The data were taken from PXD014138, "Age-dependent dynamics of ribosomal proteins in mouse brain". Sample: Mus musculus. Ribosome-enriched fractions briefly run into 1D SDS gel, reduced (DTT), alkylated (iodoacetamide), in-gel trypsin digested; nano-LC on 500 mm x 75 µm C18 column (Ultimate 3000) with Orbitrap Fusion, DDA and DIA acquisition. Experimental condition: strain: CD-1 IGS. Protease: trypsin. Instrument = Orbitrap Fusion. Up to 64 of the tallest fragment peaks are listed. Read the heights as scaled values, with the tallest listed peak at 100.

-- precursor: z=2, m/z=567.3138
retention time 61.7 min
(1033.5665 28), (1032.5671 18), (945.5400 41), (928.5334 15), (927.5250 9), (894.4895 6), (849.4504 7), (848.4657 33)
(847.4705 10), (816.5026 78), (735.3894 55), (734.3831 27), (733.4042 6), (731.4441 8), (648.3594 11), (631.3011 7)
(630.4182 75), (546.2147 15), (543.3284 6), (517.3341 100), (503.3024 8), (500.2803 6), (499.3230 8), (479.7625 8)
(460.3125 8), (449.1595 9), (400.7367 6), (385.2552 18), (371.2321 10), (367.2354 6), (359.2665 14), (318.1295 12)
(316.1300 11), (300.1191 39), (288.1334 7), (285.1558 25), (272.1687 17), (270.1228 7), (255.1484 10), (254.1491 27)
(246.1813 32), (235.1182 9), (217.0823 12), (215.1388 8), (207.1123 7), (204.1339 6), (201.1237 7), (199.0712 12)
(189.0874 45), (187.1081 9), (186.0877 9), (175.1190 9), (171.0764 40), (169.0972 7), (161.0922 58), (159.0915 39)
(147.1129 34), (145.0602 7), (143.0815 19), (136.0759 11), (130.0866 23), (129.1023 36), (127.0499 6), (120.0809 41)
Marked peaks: y1-H2O 129.10; y1-NH3 130.09; y1 147.11; immonium W 159.09; a2 161.09; b2-H2O 171.08; b2 189.09; internal SE-H2O 199.07; internal TL 215.14; internal SE 217.08; y2 246.18; internal EW-CO 288.13; b3-H2O 300.12; internal EW 316.13; b3 318.13; y3 359.27; y4 460.31; y5-H2O 499.32; y5 517.33; y6 630.42; y7 816.50; y8-H2O 927.53; y8 945.54; y9 1032.57
Candidates:
- TSEWIGTLVK | 99%
Modifications: none
Chemical formula: C52H84N12O16
Intensity explained: 58%
Cleavages seen: 9 of 9
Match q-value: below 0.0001
Observed mass: 1132.613 Da
Order taken from the database: none